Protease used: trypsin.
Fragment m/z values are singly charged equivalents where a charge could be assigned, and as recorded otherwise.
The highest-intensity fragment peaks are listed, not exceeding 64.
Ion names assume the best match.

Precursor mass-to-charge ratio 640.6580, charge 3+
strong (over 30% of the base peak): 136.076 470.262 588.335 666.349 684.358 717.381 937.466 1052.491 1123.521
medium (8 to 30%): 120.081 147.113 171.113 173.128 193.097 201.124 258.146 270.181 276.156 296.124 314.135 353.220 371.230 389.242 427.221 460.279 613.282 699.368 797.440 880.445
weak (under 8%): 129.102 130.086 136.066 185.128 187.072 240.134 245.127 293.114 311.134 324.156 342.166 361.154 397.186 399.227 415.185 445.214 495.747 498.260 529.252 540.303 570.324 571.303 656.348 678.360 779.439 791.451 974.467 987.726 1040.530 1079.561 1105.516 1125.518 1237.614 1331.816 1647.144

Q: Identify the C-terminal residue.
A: Lysine, written K.

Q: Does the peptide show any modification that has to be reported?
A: No modification to report.

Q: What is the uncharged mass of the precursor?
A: 1918.952 Da, where the mass equals 3 times (m/z − 1.00728).

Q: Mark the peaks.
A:
* 147.11 = y1
* 276.16 = y2
* 389.24 = y3
* 460.28 = y4
* 588.34 = y5
* 717.38 = y6
* 880.45 = y7
* 937.47 = y8
* 1052.49 = y9
* 1123.52 = y10
* 171.11 = b2
* 270.18 = b3
* 371.23 = b4
* 684.36 = b7
* 797.44 = b8
* 1040.53 = b11
* 129.10 = y1-H2O
* 130.09 = y1-NH3
* 258.15 = y2-H2O
* 570.32 = y5-H2O
* 699.37 = y6-H2O
* 1105.52 = y10-H2O
* 353.22 = b4-H2O
* 666.35 = b7-H2O
* 779.44 = b8-H2O
* 173.13 = internal VT-CO
* 185.13 = internal IA
* 187.07 = internal AD
* 201.12 = internal VT
* 293.11 = internal YE
* 296.12 = internal PSE-H2O
* 314.14 = internal PSE
* 415.19 = internal TPSE
* 427.22 = internal PSEI
* 498.26 = internal PSEIA
* 613.28 = internal PSEIAD
* 136.08 = imm(Y)

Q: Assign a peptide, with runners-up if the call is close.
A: LGVTPSEIADGYEQALEK [0.99]

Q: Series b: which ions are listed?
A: b2, b3, b4, b7, b8 and b11.

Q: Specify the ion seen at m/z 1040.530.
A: m/z 1040.530, ion b11, the first 11 residues (LGVTPSEIADG), charge 1+.

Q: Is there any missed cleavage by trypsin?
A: Count: 0.